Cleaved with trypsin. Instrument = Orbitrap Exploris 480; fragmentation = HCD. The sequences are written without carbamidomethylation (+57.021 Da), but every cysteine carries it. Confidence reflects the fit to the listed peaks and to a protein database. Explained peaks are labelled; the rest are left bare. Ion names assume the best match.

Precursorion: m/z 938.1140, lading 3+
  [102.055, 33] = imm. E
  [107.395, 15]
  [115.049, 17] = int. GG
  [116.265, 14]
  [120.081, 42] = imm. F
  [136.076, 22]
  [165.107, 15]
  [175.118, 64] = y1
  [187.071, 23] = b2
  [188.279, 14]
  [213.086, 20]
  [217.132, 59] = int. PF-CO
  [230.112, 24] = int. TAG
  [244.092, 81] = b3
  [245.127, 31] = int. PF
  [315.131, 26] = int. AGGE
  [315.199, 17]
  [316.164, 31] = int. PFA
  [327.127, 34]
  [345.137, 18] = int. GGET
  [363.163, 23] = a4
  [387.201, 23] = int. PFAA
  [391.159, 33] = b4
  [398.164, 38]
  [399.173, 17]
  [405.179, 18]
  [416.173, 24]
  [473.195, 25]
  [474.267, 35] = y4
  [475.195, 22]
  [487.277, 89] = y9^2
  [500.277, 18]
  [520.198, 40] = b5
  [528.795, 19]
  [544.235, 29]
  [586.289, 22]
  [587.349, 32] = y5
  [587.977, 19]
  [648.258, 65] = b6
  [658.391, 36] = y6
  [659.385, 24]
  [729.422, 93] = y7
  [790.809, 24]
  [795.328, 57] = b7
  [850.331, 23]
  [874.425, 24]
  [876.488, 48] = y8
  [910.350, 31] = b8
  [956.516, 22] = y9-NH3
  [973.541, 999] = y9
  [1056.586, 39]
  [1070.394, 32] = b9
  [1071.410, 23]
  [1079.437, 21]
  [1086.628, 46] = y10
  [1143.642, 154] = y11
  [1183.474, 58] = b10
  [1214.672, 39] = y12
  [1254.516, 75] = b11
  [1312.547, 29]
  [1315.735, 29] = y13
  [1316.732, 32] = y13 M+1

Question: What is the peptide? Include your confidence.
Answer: DAGFEQFDCIAGGETAGIPFAALLADR [very strong]